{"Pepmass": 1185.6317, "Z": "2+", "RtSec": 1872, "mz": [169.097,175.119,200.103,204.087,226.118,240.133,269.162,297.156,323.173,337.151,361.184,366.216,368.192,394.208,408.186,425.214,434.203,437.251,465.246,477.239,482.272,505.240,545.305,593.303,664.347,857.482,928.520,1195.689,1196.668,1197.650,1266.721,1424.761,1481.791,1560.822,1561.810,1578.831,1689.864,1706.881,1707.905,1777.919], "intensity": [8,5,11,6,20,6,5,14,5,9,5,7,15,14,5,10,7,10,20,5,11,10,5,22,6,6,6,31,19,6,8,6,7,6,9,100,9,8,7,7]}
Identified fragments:
  175.119 y1
  361.184 y3
  545.305 y5
  857.482 y8
  928.520 y9
  1195.689 y12
  1266.721 y13
  1481.791 y16
  200.103 b2
  297.156 b3
  368.192 b4
  425.214 b5
  593.303 b7
  664.347 b8
  408.186 b5-NH3
  505.240 b6-NH3
  269.162 a3
  169.097 internal PA
  226.118 internal QP
  240.133 internal PAA
  323.173 internal PAGP
  394.208 internal PAGPA
  465.246 internal PAAQP
Possible peptides: {"AQPAGPAAQPGGTAPGLAALQALGER": "confident, 99%"}
Modified residues: none
Molecular formula: C102H168N32O33
Theoretical neutral mass: 2369.2452 Da
Cleavages seen: 14 of 25
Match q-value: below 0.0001
Protein: Filensin (Bfsp1, A2AMT1)
Residues: 18-43
Taxon: Mus musculus
Order not shown by the fragments: A1-Q2, P6-A7, Q9-P10, G11-T13, P15-L17, A19-Q21, A22-L23, G24-E25

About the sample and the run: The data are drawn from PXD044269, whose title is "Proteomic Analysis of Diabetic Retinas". The sample comes from Mus musculus. Experimental condition: strain: C57BL/6J; material: retina; extract: global proteome (no glycan enrichment). Protein cleavage by trypsin. Tandem mass spectra were obtained on LTQ Orbitrap Velos by means of HCD fragmentation.